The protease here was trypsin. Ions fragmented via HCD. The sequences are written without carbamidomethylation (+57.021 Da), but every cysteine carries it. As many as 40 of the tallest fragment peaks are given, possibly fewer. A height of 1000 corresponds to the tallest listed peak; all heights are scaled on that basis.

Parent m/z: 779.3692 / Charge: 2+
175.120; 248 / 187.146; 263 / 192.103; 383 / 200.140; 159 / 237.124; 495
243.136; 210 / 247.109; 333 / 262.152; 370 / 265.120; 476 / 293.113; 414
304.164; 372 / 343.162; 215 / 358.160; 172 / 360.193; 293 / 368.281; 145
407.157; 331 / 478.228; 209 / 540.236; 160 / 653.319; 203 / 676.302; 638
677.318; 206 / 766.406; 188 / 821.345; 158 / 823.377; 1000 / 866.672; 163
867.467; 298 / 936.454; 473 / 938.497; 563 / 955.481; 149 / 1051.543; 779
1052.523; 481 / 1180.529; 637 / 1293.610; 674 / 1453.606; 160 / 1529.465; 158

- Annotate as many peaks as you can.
  y1 at 175.12; y2 at 304.16; y5 at 676.30; y6 at 823.38; y7 at 936.45; y9 at 1180.53; y10 at 1293.61; b2 at 265.12; b2-H2O at 247.11; b3-H2O at 360.19; a2 at 237.12; internal-LE at 243.14; internal-LED at 358.16

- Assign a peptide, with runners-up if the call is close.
  1) YTLEDLFGWEER | 0.99

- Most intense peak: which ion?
  m/z 823.377 is assigned as y6, that is, the last 6 residues (FGWEER), charge 1+.